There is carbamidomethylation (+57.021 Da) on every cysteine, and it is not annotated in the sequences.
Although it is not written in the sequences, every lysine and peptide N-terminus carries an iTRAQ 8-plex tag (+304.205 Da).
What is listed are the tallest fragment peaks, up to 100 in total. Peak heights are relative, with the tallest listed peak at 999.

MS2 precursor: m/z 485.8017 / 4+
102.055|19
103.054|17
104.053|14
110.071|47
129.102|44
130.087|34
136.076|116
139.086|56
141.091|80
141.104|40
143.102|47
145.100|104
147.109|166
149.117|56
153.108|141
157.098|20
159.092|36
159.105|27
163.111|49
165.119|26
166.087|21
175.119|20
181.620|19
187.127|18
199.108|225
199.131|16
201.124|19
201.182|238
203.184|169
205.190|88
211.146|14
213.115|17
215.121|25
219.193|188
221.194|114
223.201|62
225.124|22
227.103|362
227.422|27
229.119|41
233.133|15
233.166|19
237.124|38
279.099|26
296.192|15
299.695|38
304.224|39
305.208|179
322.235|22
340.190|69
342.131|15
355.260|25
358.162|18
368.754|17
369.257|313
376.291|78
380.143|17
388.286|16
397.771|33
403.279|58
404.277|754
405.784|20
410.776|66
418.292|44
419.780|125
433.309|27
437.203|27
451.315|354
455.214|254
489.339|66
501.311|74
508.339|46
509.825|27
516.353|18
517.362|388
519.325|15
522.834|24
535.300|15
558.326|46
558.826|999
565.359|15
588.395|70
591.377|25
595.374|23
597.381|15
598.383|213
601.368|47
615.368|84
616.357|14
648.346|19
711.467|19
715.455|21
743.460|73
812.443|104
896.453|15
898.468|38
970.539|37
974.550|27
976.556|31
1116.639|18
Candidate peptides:
- KTYDLLFK 99%
Modifications: only the fixed ones; Precursor error: -6.9 ppm; Order not shown by the fragments: none
Ions assigned:
* 136.076 = imm(Y)
* 299.695 = y2++
* 305.208 = tag ion
* 369.257 = b1++
* 380.143 = int(TYD)
* 410.776 = b2-H2O++
* 419.780 = b2++
* 451.315 = y1
* 501.311 = b3++
* 558.826 = b4++
* 598.383 = y2
* 615.368 = b5++
* 711.467 = y3
* 1116.639 = b4

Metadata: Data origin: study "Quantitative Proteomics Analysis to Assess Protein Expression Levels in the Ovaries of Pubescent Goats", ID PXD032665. Source species: Capra hircus. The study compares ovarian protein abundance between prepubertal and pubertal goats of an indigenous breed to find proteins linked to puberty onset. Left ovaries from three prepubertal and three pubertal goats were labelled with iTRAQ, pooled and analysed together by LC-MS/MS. Sample conditions: strain: Anhui white goat; material: ovary; itraq mix: prepubertal and pubertal ovaries. Proteolysis was carried out with trypsin. Spectrometer: Q Exactive HF.